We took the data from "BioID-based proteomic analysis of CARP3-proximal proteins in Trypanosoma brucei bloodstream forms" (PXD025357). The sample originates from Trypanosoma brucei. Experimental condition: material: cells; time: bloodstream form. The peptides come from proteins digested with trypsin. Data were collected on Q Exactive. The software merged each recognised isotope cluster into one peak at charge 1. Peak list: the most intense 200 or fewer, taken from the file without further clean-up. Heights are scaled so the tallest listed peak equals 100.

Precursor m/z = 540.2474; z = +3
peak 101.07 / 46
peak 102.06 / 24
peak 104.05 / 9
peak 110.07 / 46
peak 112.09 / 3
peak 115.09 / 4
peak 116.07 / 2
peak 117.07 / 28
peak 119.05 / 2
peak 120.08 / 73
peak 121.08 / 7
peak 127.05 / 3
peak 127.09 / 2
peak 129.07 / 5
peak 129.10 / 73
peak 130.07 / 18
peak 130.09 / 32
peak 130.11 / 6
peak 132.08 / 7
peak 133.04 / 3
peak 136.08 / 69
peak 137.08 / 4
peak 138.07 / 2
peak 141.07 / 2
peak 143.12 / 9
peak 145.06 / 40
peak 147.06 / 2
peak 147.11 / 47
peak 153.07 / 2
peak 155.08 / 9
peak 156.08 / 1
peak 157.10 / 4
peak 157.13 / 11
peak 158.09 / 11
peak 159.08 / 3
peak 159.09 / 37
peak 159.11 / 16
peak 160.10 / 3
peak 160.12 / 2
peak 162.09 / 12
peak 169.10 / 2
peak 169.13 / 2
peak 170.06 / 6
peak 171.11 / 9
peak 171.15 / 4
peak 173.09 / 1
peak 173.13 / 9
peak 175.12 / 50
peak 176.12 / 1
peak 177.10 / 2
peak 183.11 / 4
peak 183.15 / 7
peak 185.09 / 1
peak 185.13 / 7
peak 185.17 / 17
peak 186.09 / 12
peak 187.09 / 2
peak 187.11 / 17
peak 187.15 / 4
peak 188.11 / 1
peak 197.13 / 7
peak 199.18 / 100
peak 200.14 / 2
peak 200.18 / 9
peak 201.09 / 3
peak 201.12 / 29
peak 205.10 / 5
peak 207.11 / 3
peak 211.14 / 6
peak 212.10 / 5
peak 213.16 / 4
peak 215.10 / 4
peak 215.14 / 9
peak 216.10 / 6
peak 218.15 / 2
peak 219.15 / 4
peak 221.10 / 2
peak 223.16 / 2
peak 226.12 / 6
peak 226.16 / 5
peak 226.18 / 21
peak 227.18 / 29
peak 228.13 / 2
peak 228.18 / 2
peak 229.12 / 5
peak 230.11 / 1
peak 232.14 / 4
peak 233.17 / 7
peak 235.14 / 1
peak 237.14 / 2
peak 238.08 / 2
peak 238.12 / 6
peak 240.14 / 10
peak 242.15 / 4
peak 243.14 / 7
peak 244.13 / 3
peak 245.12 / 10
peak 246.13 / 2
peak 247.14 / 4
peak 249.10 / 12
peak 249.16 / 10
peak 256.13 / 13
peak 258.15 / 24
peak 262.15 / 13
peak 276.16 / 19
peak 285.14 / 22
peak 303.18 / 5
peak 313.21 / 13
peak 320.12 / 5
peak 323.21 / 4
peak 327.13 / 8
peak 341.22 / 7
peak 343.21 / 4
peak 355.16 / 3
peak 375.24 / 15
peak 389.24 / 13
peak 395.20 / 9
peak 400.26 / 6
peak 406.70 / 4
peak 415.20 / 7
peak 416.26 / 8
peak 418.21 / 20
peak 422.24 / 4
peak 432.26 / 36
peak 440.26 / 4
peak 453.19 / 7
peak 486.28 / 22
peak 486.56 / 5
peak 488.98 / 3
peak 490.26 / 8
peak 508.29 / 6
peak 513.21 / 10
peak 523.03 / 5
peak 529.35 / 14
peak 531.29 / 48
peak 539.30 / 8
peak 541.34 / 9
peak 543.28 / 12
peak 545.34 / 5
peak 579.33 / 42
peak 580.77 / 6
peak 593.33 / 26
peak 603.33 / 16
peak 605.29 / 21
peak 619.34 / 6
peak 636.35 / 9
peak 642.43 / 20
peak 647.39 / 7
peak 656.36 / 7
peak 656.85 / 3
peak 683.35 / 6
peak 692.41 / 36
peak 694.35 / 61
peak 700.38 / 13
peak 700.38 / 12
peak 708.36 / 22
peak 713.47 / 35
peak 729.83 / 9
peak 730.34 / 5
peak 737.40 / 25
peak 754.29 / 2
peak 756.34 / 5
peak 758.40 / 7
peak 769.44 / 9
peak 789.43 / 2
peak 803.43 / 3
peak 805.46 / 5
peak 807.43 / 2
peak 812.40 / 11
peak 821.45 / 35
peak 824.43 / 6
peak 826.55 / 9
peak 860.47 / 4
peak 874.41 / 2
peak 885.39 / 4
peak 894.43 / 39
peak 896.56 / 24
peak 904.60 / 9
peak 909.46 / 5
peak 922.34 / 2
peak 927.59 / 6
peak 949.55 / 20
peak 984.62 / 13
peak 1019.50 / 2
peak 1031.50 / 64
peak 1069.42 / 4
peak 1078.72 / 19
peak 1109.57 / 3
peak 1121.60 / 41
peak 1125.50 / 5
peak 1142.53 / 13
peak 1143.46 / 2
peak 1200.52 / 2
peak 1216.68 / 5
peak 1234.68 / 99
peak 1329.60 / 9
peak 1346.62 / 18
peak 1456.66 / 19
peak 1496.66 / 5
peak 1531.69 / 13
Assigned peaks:
147.11	y1
276.16	y2
389.24	y3
593.33	y5
894.43	y7
1031.50	y8
580.77	y9^2
1346.62	y10
1531.69	y12
145.06	b2
129.10	y1-18
130.09	y1-17
258.15	y2-18
1142.53	y9-18
1329.60	y10-17
1456.66	y11-18
127.05	b2-18
117.07	a2
245.12	a3
320.12	DGF internal
453.19	WEH internal
101.07	Q immonium
102.06	E immonium
110.07	H immonium
120.08	F immonium
159.09	W immonium
121.08	F immonium+i
130.11	y1-18+i
160.10	W immonium+i
246.13	a3+i
Suggested sequence: SGQWEHWDGFLEK
Chance of being right: 99%
PTMs: none
Elemental formula: C75H99N19O22
Mass error: -0.5 ppm
Protein match: Dynein heavy chain, putative (Tb03.27F10.490, Q57WX6)
Residues: 2461-2473
Species: Trypanosoma brucei
Observed mass: 1617.720 Da